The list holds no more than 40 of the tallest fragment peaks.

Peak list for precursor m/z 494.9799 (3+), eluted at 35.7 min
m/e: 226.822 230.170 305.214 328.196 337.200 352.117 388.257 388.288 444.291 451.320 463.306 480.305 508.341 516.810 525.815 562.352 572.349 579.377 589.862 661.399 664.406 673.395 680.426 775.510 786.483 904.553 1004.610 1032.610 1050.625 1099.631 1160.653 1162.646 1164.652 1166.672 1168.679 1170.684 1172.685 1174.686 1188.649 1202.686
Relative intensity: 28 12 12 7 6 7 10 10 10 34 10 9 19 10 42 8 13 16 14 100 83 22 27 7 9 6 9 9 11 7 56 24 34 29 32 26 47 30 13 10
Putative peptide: [TMTpro]-RQTLTQK[TMTpro]
Estimated probability: 0.98
Explained intensity: 22%
Bond coverage: 3 of 6
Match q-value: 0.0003
Species: Bdellovibrio bacteriovorus
Order not shown by the fragments: R1-L4
Annotation: 305.214 tag ion | 337.200 b3-NH3++ | 388.257 y4-H2O++ | 451.320 y1+ | 516.810 b6++ | 562.352 y2-NH3+ | 572.349 b2-NH3+ | 579.377 y2+ | 673.395 b3-NH3+ | 680.426 y3+ | 786.483 b4-NH3+ | 904.553 b5+ | 1004.610 y6-H2O+ | 1032.610 b6+

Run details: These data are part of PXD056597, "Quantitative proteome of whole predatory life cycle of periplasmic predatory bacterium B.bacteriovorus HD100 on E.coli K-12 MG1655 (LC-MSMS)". Source organism: Bdellovibrio bacteriovorus HD100. Conditions of this sample: strain: HD100 and K-12 MG1655; material: cell pellet; genotype: wild type; medium: Ca/HEPES buffer. Peptides were generated by digestion with trypsin. These spectra were measured on Orbitrap Fusion Lumos.